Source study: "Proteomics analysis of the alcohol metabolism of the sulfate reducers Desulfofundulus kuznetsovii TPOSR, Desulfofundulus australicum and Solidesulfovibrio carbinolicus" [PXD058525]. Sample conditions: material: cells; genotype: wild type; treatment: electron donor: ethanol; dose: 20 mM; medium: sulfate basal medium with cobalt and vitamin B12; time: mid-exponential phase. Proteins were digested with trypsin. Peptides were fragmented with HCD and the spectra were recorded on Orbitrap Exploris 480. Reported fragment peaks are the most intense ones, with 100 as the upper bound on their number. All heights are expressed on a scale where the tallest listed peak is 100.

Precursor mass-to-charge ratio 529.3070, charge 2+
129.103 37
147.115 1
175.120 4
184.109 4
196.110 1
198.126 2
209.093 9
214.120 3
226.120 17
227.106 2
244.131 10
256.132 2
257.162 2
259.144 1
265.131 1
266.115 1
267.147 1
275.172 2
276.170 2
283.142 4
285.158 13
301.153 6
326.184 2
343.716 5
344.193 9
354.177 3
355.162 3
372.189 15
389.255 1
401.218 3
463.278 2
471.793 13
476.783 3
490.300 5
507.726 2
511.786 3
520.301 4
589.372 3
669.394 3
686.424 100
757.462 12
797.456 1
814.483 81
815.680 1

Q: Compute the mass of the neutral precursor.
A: 1056.599 Da, the result of (m/z minus 1.00728) times 2.

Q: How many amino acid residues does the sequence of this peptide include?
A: 10 residues.

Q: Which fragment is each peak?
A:
* 175.120 = y1
* 276.170 = y2
* 389.255 = y3
* 490.300 = y4
* 589.372 = y5
* 686.424 = y6
* 343.716 = y6²⁺
* 757.462 = y7
* 814.483 = y8
* 471.793 = y9²⁺
* 244.131 = b2
* 301.153 = b3
* 372.189 = b4
* 259.144 = y2-NH3
* 669.394 = y6-NH3
* 797.456 = y8-NH3
* 463.278 = y9-NH3²⁺
* 226.120 = b2-H2O
* 227.106 = b2-NH3
* 283.142 = b3-H2O
* 354.177 = b4-H2O
* 355.162 = b4-NH3
* 344.193 = a4
* 520.301 = p-H2O²⁺
* 257.162 = internal-KGA

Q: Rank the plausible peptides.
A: DKGAPVTLTR [99%]

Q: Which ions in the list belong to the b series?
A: b2, b3 and b4.

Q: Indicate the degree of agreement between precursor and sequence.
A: The computed m/z is 529.3037; the error is therefore +6.3 ppm.

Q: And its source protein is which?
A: Glutamate-1-semialdehyde 2,1-aminomutase (hemL, A0A4P6HX69, Solidesulfovibrio carbinolicus), residues 339 to 348.

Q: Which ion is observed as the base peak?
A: Peak m/z 686.424 -> y6: the last 6 residues (PVTLTR), charge 1+.